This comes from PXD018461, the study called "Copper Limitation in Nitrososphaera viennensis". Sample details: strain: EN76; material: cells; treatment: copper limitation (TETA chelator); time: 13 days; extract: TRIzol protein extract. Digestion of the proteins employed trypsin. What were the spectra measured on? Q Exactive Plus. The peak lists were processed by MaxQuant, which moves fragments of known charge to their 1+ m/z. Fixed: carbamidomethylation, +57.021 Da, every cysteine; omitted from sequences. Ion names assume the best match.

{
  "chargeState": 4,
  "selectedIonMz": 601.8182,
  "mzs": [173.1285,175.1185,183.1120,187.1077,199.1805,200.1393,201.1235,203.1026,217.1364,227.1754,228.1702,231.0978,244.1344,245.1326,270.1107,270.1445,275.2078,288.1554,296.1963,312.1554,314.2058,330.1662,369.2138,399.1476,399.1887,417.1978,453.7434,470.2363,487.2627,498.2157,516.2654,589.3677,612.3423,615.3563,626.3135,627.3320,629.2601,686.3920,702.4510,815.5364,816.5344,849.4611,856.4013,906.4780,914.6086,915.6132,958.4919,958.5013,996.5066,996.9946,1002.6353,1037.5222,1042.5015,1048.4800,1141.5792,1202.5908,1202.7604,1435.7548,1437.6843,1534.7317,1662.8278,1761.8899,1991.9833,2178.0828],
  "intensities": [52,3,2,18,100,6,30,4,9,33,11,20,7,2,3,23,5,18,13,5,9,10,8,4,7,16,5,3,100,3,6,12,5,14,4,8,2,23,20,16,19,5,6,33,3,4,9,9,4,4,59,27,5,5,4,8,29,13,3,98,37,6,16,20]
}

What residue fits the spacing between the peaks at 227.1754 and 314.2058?
With a residue mass of 87.0320, serine (S) matches the gap of 87.0304.

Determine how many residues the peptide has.
Residues: 23.

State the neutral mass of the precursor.
It comes to 2403.244 Da, via (m/z − 1.00728) × 4.

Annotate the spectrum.
173.13	int LS-28
175.12	y1
183.11	int LS-18
187.11	int SV
199.18	a2
200.14	int AK
201.12	int LS
203.10	int TE-28
227.18	b2
228.17	int VK
231.10	int TE
244.13	y5^2+
270.11	int PGD
270.14	int SVT-18
288.16	int SVT
296.20	b3-18
312.16	int VTE-18
314.21	b3
330.17	int VTE
399.15	int PGDE
417.20	int SVTE
453.74	y9^2+
470.24	y5-17
487.26	y5
498.22	int PGDEV
615.36	y6
629.26	int PGDEVM
686.39	y7
849.46	y8
906.48	y9
1037.52	y10
1437.68	y14
1534.73	y15
1662.83	y16
1761.89	y17
1991.98	y19
2178.08	y21

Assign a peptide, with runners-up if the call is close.
#1 LLSVTEVKPGDEVMGYAKPASGR (99%)

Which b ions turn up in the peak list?
b2 and b3.